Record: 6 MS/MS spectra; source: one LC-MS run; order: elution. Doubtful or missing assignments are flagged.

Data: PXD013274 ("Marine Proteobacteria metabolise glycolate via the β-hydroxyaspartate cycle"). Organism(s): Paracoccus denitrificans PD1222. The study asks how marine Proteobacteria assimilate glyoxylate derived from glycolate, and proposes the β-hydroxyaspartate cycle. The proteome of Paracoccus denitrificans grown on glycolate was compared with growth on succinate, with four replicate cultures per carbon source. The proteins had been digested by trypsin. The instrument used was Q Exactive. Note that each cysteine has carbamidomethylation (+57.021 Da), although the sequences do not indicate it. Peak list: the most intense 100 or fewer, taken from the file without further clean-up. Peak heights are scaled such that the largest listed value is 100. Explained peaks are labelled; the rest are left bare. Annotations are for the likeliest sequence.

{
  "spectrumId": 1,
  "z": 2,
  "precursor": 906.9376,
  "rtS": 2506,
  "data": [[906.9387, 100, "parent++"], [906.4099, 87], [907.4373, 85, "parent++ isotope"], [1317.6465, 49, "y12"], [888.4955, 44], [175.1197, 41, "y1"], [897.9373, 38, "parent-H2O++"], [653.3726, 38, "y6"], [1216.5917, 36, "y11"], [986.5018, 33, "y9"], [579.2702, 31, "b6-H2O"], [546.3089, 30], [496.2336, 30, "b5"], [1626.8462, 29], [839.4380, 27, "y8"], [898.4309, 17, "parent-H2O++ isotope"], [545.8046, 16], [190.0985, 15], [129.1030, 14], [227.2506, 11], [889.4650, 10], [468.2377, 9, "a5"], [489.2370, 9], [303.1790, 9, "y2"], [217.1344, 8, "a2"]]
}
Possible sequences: {"PFGGHTTEFGEGPPVQR": "90%"}

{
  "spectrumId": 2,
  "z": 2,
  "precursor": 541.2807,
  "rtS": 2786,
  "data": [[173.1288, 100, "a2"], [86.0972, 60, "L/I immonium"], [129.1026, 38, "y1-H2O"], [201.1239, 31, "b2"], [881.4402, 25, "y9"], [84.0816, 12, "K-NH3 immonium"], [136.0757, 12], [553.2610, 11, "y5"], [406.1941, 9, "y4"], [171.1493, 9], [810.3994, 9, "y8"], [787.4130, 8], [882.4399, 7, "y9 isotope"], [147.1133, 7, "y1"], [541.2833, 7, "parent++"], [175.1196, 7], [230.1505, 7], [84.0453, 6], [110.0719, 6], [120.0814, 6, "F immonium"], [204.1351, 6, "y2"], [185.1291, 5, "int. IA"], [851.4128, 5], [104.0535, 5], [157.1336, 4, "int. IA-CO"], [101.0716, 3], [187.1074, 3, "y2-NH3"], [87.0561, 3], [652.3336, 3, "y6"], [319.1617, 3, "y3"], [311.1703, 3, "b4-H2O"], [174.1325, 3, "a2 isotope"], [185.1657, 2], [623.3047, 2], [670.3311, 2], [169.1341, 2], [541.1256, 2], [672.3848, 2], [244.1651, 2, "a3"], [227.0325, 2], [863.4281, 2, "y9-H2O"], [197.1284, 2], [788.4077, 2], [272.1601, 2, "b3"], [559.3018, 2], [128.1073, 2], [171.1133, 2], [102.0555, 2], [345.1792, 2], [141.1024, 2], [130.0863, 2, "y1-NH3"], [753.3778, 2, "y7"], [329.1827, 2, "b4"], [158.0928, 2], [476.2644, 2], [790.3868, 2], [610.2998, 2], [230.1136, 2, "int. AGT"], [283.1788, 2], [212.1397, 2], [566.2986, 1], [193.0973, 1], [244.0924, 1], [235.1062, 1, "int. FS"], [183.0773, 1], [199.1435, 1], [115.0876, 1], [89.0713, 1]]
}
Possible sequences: {"SIAGTVFSDGK": "99%"}

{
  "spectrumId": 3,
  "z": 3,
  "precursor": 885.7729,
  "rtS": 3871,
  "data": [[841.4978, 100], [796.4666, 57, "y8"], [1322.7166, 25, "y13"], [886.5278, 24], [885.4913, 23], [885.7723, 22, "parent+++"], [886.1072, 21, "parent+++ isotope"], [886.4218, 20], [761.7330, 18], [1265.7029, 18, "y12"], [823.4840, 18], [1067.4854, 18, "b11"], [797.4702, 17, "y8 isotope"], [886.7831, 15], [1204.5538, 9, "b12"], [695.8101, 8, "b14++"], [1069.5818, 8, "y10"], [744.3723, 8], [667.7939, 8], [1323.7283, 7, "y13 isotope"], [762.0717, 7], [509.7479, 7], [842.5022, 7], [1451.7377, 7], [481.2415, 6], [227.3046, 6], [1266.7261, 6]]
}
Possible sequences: {"GEADPRPAMAAHEGPVCLPVVTGPAR": "60%"}

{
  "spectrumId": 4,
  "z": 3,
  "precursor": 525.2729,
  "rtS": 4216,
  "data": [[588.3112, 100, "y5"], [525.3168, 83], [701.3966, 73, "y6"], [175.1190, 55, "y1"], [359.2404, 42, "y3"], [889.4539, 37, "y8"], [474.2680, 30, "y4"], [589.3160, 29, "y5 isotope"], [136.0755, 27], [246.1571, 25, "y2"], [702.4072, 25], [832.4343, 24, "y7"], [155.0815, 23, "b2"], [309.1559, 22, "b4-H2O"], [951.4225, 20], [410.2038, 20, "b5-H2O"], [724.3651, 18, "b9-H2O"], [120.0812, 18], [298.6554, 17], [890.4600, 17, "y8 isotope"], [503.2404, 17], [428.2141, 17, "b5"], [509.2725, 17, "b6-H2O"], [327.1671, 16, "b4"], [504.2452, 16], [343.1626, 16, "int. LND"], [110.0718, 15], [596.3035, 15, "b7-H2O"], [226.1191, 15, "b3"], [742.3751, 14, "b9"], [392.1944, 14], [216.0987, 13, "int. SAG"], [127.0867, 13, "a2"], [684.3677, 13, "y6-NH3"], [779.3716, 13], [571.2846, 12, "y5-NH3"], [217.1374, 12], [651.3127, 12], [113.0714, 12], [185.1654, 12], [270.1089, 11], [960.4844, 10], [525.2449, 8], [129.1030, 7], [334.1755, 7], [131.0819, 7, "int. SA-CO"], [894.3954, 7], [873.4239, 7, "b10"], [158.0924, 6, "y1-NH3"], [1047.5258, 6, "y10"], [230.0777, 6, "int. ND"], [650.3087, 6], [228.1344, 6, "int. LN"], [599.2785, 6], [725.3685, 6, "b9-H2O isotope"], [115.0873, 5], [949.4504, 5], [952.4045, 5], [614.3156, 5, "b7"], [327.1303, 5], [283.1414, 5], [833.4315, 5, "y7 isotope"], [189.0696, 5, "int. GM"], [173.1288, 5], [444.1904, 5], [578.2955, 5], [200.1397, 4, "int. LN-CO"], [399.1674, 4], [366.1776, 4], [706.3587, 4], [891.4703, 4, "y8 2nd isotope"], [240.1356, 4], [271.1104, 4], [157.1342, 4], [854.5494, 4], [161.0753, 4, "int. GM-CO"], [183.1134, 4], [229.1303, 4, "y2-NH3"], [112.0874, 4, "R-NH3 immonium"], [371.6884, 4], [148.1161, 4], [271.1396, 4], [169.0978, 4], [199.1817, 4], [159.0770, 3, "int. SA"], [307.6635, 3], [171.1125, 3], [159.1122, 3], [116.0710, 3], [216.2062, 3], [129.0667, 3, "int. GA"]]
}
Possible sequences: {"PGATTVSAGMLNDIAR": "99%"}

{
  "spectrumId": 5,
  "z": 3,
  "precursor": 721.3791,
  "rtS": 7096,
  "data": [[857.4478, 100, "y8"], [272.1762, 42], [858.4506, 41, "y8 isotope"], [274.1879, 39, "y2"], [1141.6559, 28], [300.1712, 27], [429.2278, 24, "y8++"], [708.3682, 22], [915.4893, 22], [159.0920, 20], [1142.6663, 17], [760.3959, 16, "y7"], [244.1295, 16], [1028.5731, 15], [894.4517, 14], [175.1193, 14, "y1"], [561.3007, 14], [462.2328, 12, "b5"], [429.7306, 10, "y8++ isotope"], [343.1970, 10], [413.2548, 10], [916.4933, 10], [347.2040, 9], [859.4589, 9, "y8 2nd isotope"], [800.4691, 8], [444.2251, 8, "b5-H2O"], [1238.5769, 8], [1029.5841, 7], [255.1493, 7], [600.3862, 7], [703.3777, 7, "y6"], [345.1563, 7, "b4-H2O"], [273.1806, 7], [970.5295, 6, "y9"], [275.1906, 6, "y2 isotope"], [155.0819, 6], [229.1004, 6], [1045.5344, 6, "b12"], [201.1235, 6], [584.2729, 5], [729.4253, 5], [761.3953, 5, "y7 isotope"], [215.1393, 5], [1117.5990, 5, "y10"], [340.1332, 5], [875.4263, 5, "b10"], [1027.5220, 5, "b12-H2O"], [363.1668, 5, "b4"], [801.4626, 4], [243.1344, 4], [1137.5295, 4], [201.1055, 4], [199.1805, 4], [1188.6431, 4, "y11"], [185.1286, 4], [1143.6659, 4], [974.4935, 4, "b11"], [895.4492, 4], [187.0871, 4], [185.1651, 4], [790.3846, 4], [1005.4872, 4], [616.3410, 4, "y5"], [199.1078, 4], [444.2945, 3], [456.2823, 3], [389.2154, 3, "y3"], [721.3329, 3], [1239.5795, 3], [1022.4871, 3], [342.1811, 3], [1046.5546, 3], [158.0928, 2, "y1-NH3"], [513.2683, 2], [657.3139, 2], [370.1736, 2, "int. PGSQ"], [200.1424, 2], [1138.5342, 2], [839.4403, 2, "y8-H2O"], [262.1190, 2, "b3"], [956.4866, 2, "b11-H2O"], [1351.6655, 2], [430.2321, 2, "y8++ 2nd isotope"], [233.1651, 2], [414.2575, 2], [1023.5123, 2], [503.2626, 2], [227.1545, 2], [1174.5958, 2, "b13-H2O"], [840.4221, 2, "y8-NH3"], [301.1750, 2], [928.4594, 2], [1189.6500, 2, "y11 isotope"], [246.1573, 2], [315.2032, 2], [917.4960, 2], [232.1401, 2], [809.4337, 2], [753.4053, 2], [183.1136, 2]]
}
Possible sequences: {"GGFTVDLGGAVAFLPGSQVDVR": "99%"}

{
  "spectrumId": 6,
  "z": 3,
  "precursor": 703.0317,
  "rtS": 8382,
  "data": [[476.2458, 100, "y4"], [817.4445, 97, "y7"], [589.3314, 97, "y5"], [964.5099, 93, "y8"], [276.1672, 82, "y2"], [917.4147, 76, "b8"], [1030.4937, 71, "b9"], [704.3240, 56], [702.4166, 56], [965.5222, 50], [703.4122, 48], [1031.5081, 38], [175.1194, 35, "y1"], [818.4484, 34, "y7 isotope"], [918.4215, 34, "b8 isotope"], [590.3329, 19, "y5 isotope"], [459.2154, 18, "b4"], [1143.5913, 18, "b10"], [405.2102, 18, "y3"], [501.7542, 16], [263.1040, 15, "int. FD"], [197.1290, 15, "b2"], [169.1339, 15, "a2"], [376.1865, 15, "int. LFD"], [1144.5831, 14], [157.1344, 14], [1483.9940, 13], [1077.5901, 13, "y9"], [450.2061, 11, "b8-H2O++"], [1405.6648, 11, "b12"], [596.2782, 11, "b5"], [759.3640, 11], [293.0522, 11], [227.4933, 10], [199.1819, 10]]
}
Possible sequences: {"PVFDHYSALLFDILAETR": "99%"}